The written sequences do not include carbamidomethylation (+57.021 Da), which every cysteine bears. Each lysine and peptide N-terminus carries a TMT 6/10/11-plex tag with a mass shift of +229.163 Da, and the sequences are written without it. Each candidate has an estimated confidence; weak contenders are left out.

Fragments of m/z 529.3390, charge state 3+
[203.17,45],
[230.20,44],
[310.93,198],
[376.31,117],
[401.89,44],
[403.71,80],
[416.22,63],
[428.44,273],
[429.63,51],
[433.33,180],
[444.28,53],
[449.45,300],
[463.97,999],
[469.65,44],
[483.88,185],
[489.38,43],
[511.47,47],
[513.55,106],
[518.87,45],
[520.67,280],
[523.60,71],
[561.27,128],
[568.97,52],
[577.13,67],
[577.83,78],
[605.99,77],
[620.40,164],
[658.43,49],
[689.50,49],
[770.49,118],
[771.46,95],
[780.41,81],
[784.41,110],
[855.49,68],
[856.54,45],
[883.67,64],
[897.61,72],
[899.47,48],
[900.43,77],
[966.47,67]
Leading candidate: QLLSLLQQGK (0.99)
Formula: C66[13C]8H130N16[15N]2O19
Calculated monoisotopic mass: 1584.9969 Da
Error: -1.1 ppm
Matched intensity: 24%
Bond coverage: 5 of 9
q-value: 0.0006
Organism: Paratrimastix pyriformis
Interpreted peaks: 449.45 [b6++], 433.33 [y2], 561.27 [y3], 376.31 [y1], 784.41 [b5], 513.55 [b7++], 897.61 [b6], 416.22 [y2-NH3], 689.50 [y4], 401.89 [y5++]

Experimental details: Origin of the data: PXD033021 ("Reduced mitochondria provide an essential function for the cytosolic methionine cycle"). Source organism: Paratrimastix pyriformis. Sample details: material: cells; tmt channels: differential centrifugation subcellular fractions (LOPIT). Protease used: trypsin. The instrument in this experiment was Orbitrap Fusion; ions were fragmented by CID. MS2 resolution: low (0.5 m/z tolerance).